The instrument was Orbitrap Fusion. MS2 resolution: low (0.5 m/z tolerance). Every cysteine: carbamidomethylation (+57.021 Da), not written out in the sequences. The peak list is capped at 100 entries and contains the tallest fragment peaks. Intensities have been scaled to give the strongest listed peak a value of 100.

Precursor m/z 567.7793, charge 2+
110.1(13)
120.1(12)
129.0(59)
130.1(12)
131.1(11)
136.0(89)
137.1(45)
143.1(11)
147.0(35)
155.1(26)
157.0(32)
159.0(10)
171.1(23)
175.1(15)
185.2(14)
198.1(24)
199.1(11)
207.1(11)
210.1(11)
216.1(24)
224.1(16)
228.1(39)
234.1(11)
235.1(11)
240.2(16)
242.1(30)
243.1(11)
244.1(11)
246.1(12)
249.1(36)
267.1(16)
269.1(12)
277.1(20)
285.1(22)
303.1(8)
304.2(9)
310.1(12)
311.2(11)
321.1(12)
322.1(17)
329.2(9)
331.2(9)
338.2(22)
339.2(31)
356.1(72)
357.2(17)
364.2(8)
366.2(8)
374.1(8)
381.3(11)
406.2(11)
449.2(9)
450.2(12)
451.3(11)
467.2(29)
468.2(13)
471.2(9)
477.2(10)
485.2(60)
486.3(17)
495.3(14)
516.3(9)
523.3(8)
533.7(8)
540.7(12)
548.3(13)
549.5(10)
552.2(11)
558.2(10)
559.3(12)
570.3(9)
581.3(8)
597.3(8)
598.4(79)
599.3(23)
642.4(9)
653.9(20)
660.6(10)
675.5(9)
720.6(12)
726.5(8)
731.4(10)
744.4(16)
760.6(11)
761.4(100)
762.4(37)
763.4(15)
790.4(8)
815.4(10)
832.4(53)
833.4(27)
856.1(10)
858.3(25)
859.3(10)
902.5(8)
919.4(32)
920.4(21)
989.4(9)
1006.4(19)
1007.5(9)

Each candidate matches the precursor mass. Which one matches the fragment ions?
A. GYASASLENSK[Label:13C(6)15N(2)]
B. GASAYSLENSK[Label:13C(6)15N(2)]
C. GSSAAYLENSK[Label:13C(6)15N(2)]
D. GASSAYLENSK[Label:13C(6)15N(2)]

D, sequence GASSAYLENSK[Label:13C(6)15N(2)].

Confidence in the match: almost certain, 99%
Assigned peaks: {"b2": 129.0, "Y immonium": 136.0, "y1": 155.1, "b3-H2O": 198.1, "b3": 216.1, "y2-H2O": 224.1, "y2": 242.1, "b4-H2O": 285.1, "b4": 303.1, "y3-H2O": 338.2, "y3": 356.1, "y3 iso1": 357.2, "b5": 374.1, "y6++": 381.3, "y4-H2O": 467.2, "y4": 485.2, "y4 iso1": 486.3, "y5": 598.4, "y5 iso1": 599.3, "y6": 761.4, "y6 iso1": 762.4, "y7-NH3": 815.4, "y7": 832.4, "y7 iso1": 833.4, "y8": 919.4, "y8 iso1": 920.4, "y9-NH3": 989.4, "y9": 1006.4, "y9 iso1": 1007.5}